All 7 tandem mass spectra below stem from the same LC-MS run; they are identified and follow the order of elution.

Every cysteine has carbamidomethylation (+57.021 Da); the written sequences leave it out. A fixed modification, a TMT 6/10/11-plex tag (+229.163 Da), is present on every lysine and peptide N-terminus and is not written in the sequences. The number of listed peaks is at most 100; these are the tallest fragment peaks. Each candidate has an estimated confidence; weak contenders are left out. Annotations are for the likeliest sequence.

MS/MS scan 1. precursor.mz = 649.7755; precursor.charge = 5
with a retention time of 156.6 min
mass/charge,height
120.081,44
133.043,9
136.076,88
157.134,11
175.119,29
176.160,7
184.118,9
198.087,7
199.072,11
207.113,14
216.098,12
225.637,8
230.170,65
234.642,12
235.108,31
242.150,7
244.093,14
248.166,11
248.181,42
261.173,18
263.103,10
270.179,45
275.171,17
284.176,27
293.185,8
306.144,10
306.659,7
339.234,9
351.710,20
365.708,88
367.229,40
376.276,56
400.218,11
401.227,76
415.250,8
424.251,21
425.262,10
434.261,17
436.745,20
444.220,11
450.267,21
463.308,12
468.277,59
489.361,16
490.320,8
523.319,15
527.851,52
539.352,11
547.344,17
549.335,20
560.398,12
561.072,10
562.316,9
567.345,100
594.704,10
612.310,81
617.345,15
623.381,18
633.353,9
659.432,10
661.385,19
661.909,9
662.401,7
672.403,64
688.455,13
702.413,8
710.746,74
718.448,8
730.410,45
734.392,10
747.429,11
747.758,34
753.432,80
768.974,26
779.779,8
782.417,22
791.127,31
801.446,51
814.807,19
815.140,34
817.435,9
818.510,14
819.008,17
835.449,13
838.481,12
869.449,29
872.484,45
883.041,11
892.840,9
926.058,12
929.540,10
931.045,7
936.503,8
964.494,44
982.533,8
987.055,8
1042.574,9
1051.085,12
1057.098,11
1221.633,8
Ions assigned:
376.276	y(1)
489.361	y(2)
560.398	y(3)
688.455	y(4)
527.851	y(7)^2
623.381	y(14)^3
672.403	y(15)^3
710.746	y(16)^3
753.432	y(17)^3
791.127	y(18)^3
814.807	y(19)^3
838.481	y(20)^3
892.840	y(21)^3
367.229	b(1)
184.118	b(1)^2
468.277	b(2)
234.642	b(2)^2
567.345	b(3)
284.176	b(3)^2
730.410	b(4)
365.708	b(4)^2
801.446	b(5)
401.227	b(5)^2
872.484	b(6)
436.745	b(6)^2
661.909	y(9)-NH3^2
718.448	y(10)-NH3^2
768.974	y(11)-NH3^2
818.510	y(12)-NH3^2
926.058	y(14)-NH3^2
1057.098	y(16)-NH3^2
450.267	b(2)-H2O
225.637	b(2)-H2O^2
549.335	b(3)-H2O
275.171	b(3)-H2O^2
339.234	a(1)
539.352	a(3)
702.413	a(4)
198.087	int. SQ-H2O
207.113	int. YA-CO
216.098	int. SQ
235.108	int. YA
242.150	int. LQ
244.093	int. QD
263.103	int. DF
306.144	int. YAA
120.081	F immonium
136.076	Y immonium
230.170	cleaved tag
815.140	y(19)^3 M+1
819.008	y(12)-NH3^2 M+1
Rank 1: HTVYAALQDFSQVTLREPLRQAIK selected as M+2 (confidence 98%)
Formula: C141[13C]8H242N38[15N]2O40 | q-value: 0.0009 | Source protein: Cytoplasmic FMR1-interacting protein 1 (CYFIP1, Q7L576) | Measured neutral mass: 3243.841 Da (M+2 peak) | Residues whose order the peaks leave open: S11-E17, P18-R20

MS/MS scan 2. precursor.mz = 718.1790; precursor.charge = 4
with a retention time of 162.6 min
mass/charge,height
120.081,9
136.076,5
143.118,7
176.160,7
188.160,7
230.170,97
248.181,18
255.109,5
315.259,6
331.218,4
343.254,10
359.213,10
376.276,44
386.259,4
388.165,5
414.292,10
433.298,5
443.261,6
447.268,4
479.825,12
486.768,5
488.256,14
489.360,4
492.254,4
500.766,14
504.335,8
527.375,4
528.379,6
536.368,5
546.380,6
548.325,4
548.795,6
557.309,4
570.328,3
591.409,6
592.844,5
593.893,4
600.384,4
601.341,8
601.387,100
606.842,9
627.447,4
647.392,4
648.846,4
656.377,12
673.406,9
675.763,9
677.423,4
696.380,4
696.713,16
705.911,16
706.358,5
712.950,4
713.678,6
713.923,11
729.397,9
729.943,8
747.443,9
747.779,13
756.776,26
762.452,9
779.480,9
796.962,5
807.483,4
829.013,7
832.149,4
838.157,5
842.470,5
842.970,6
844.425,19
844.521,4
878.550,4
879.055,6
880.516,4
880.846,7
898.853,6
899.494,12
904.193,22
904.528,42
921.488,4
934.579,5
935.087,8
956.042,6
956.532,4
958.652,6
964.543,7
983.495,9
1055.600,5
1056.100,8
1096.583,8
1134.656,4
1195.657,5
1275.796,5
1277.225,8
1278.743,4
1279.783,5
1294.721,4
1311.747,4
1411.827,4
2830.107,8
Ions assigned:
376.276	y(1)
504.335	y(2)
601.387	y(3)
958.652	y(4)
479.825	y(4)^2
536.368	y(5)^2
673.406	y(7)^2
729.943	y(8)^2
779.480	y(9)^2
829.013	y(10)^2
878.550	y(11)^2
935.087	y(12)^2
675.763	y(13)^3
359.213	b(1)
488.256	b(2)
601.341	b(3)
729.397	b(4)
844.425	b(5)
500.766	b(6)^2
557.309	b(7)^2
606.842	b(8)^2
1311.747	b(9)
656.377	b(9)^2
705.911	b(10)^2
762.452	b(11)^2
842.470	b(12)^2
899.494	b(13)^2
1134.656	b(15)^2
756.776	b(15)^3
983.495	b(6)-NH3
492.254	b(6)-NH3^2
1096.583	b(7)-NH3
548.795	b(7)-NH3^2
1195.657	b(8)-NH3
1294.721	b(9)-NH3
331.218	a(1)
713.678	parent-NH3^4
388.165	int. LCN
230.170	cleaved tag
713.923	parent-NH3^4 M+1
842.970	b(12)^2 M+1
879.055	y(11)^2 M+1
Rank 1: EELQDRLVVVLCNLKPQK selected as M+1 (confidence 99%)
Formula: C119[13C]12H225N30[15N]3O35S | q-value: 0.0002 | Source protein: Tyrosine--tRNA ligase, cytoplasmic (YARS1, P54577) | Measured neutral mass: 2868.687 Da (M+1 peak) | Residues whose order the peaks leave open: none

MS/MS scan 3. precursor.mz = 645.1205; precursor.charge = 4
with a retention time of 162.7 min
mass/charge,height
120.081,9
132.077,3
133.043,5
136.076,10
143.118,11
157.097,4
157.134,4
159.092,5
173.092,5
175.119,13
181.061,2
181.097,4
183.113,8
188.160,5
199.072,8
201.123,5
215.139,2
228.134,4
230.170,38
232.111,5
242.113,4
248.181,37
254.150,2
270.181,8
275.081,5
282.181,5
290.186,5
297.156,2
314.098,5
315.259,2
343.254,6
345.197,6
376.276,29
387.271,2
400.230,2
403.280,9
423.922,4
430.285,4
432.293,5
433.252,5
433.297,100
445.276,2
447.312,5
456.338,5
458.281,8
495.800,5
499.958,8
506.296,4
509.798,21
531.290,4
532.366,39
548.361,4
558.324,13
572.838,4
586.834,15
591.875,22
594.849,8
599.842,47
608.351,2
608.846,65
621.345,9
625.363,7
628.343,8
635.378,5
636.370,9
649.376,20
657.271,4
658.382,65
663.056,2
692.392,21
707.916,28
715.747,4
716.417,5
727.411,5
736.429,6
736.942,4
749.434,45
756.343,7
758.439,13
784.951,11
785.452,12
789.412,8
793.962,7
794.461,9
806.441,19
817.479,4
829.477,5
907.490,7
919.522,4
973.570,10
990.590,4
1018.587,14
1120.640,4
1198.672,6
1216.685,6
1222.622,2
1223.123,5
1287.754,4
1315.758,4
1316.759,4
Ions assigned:
376.276	y(1)
433.297	y(2)
532.366	y(3)
692.392	y(4)
806.441	y(5)
919.522	y(6)
445.276	b(6)^2
1018.587	b(7)
509.798	b(7)^2
558.324	b(8)^2
1216.685	b(9)
608.846	b(9)^2
1315.758	b(10)
658.382	b(10)^2
707.916	b(11)^2
758.439	b(12)^2
793.962	b(13)^2
829.477	b(14)^2
789.412	y(5)-NH3
1198.672	b(9)-H2O
599.842	b(9)-H2O^2
649.376	b(10)-H2O^2
749.434	b(12)-H2O^2
784.951	b(13)-H2O^2
785.452	b(13)-NH3^2
990.590	a(7)
1287.754	a(10)
157.097	int. VG
173.092	int. TA
183.113	int. TV-H2O
201.123	int. TV
228.134	int. LN
270.181	int. VLG
275.081	int. NC
120.081	F immonium
133.043	C(cam) immonium
230.170	cleaved tag
794.461	b(13)^2 M+1
1316.759	b(10) M+1
Rank 1: RVLGFSEPTVVTAALNCVGK selected as M+1 (confidence 99%)
Formula: C109[13C]8H196N28[15N]2O32S | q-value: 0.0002 | Source protein: U4/U6 small nuclear ribonucleoprotein Prp3 (PRPF3, O43395) | Measured neutral mass: 2576.453 Da (M+1 peak) | Residues whose order the peaks leave open: R1-S6

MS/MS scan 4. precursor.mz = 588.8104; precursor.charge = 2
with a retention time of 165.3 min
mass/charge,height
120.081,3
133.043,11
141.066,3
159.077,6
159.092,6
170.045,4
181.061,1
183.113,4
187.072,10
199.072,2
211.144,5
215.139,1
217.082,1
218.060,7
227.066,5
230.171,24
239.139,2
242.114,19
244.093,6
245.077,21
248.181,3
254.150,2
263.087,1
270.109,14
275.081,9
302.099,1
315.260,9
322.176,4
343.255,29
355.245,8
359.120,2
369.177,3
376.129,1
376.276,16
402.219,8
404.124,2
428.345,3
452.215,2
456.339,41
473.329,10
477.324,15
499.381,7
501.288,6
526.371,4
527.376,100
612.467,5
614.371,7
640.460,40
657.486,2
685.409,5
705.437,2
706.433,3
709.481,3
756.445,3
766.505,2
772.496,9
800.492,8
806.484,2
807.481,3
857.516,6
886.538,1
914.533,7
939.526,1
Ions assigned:
263.087	y(2)
343.255	b(1)
456.339	b(2)
527.376	b(3)
640.460	b(4)
800.492	b(5)
857.516	b(6)
914.533	b(7)
245.077	y(2)-H2O
302.099	y(3)-H2O
359.120	y(4)-H2O
315.260	a(1)
428.345	a(2)
499.381	a(3)
612.467	a(4)
772.496	a(5)
886.538	a(7)
159.077	int. GE-CO
187.072	int. GE
218.060	int. CG
244.093	int. GGE
275.081	int. CGG
404.124	int. CGGE
133.043	C(cam) immonium
230.171	cleaved tag
Rank 1: LLALCGGED (confidence 99%)
Formula: C47[13C]4H86N11[15N]O17S | Mass error: +0.3 ppm | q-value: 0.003 | Source protein: Annexin A6 (ANXA6, P08133) | Measured neutral mass: 1175.606 Da | Specificity: one end was not made by the enzyme | Residues whose order the peaks leave open: E8-D9

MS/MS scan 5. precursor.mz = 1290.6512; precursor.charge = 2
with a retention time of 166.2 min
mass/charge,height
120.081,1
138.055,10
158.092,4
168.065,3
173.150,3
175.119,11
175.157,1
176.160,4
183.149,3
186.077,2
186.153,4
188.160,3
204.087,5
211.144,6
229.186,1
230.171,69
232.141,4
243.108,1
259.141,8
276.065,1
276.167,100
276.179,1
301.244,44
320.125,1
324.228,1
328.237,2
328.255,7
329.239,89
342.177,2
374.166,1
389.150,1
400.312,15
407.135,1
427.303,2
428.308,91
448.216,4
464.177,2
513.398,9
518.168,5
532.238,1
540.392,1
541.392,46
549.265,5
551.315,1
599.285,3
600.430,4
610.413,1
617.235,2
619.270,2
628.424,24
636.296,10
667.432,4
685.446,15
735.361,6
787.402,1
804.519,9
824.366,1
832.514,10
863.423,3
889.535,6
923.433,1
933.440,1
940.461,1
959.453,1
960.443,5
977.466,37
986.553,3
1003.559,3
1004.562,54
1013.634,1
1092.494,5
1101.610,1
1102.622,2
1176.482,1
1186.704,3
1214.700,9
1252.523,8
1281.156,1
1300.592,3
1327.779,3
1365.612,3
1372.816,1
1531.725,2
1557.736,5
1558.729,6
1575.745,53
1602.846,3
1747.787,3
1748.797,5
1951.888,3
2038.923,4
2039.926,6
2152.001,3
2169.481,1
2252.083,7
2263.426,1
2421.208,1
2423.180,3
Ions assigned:
175.119	y(1)
276.167	y(2)
448.216	y(4)
549.265	y(5)
636.296	y(6)
735.361	y(7)
863.423	y(8)
977.466	y(9)
1092.494	y(10)
1252.523	y(11)
1365.612	y(12)
1575.745	y(14)
1747.787	y(16)
1951.888	y(18)
2038.923	y(19)
2152.001	y(20)
329.239	b(1)
428.308	b(2)
541.392	b(3)
628.424	b(4)
685.446	b(5)
832.514	b(6)
889.535	b(7)
1004.562	b(8)
1101.610	b(9)
1214.700	b(10)
1327.779	b(11)
1602.846	b(13)
158.092	y(1)-NH3
259.141	y(2)-NH3
374.166	y(3)-NH3
532.238	y(5)-NH3
619.270	y(6)-NH3
959.453	y(9)-H2O
960.443	y(9)-NH3
1557.736	y(14)-H2O
1558.729	y(14)-NH3
610.413	b(4)-H2O
667.432	b(5)-H2O
986.553	b(8)-H2O
301.244	a(1)
400.312	a(2)
513.398	a(3)
600.430	a(4)
804.519	a(6)
1186.704	a(10)
1281.156	parent-H2O^2
183.149	int. PL-CO
211.144	int. PL
243.108	int. NQ
276.065	int. CD
320.125	int. FGD
324.228	int. PLI
342.177	int. NQV
389.150	int. ICD
518.168	int. CDNQ
599.285	int. PLICD
120.081	F immonium
230.171	cleaved tag
1102.622	b(9) M+1
1748.797	y(16) M+1
2039.926	y(19) M+1
Rank 1: VVISGFGDPLICDNQVSTGDTR selected as M+1 (confidence 99%)
Formula: C107[13C]4H180N29[15N]O38S | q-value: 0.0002 | Source protein: Agrin (AGRN, O00468) | Measured neutral mass: 2579.288 Da (M+1 peak) | Residues whose order the peaks leave open: G19-D20

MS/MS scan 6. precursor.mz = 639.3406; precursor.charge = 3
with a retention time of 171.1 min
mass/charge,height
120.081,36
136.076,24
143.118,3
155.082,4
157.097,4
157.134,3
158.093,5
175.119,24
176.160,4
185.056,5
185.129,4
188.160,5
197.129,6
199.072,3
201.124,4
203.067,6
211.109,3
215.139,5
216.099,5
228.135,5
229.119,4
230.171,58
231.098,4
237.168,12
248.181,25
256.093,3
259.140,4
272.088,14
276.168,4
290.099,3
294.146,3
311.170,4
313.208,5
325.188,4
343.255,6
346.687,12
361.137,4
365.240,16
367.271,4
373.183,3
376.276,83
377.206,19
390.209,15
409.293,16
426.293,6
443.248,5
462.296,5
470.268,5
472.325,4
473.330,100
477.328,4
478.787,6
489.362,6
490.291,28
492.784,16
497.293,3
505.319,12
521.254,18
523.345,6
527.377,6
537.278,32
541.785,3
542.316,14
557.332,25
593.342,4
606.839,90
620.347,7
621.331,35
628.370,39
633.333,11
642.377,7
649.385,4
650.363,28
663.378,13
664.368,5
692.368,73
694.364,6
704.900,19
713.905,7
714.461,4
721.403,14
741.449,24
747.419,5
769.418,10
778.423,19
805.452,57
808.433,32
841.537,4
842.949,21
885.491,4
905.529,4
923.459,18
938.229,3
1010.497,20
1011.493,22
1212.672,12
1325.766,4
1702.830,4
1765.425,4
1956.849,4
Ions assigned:
175.119	y(1)
276.168	y(2)
390.209	y(3)
537.278	y(4)
650.363	y(5)
721.403	y(6)
808.433	y(7)
923.459	y(8)
1010.497	y(9)
377.206	b(1)
490.291	b(2)
621.331	b(3)
692.368	b(4)
805.452	b(5)
158.093	y(1)-NH3
259.140	y(2)-NH3
373.183	y(3)-NH3
633.333	y(5)-NH3
426.293	b(2)-CH4SO
557.332	b(3)-CH4SO
628.370	b(4)-CH4SO
741.449	b(5)-CH4SO
462.296	a(2)
593.342	a(3)
272.088	int. SDS-H2O
290.099	int. SDS
361.137	int. SDSA
120.081	F immonium
230.171	cleaved tag
1011.493	y(9) M+1
Rank 1: M[Oxidation]IMALVSDSALFNTR selected as M+2 (confidence 99%)
Formula: C80[13C]4H141N20[15N]O25S2 | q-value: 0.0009 | Source protein: Cytosolic phospholipase A2 (PLA2G4A, P47712) | Measured neutral mass: 1915.000 Da (M+2 peak) | Residues whose order the peaks leave open: none

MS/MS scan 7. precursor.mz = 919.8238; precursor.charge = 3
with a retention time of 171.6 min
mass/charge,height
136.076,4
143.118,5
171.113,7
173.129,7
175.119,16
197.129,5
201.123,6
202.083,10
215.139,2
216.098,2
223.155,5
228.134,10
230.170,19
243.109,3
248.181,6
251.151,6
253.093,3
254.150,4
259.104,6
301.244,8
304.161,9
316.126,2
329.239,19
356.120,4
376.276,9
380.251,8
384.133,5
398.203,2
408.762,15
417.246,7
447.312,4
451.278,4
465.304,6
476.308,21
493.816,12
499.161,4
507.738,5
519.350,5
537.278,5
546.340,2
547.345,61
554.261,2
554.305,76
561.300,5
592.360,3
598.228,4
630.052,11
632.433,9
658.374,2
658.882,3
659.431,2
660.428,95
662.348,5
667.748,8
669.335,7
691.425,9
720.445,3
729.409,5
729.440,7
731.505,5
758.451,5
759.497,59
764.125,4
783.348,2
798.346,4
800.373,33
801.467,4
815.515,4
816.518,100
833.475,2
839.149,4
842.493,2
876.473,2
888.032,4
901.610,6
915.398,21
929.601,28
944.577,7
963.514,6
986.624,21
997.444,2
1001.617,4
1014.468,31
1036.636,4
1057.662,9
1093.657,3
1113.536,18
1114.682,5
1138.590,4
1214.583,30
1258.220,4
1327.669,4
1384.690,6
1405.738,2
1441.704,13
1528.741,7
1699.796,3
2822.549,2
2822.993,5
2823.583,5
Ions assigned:
175.119	y(1)
304.161	y(2)
417.246	y(3)
554.305	y(4)
669.335	y(5)
800.373	y(6)
915.398	y(7)
1014.468	y(8)
507.738	y(8)^2
1113.536	y(9)
1214.583	y(10)
1327.669	y(11)
1384.690	y(12)
1441.704	y(13)
1528.741	y(14)
1699.796	y(16)
329.239	b(1)
476.308	b(2)
547.345	b(3)
660.428	b(4)
759.497	b(5)
816.518	b(6)
929.601	b(7)
986.624	b(8)
1057.662	b(9)
1114.682	b(10)
537.278	y(4)-NH3
783.348	y(6)-NH3
997.444	y(8)-NH3
301.244	a(1)
519.350	a(3)
632.433	a(4)
731.505	a(5)
901.610	a(7)
143.118	int. GL-CO
171.113	int. GL
173.129	int. TV-CO
197.129	int. LT-H2O
201.123	int. TV
202.083	int. NS
215.139	int. LT
223.155	int. HI-CO
228.134	int. GLG
243.109	int. AGN
251.151	int. HI
253.093	int. DH
259.104	int. GNS
316.126	int. GNSG
384.133	int. MDH
499.161	int. DMDH
230.170	cleaved tag
Rank 1: VFALVGLGAGNSGGLTVVDMDHIER selected as M+1 (confidence 98%)
Formula: C118[13C]4H199N32[15N]O37S | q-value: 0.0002 | Source protein: Ubiquitin-like modifier-activating enzyme 7 (UBA7, P41226) | Measured neutral mass: 2756.450 Da (M+1 peak) | Residues whose order the peaks leave open: none

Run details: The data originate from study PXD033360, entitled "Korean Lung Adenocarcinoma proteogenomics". The sample was taken from Homo sapiens. Sample details: material: lung tissue; clinical group: never-smoker lung adenocarcinoma without EGFR or ALK alteration; extract: tryptic peptides, high-pH reversed-phase fraction, global proteome; fraction: 23. Protease: trypsin. Acquisition: HCD on Q Exactive.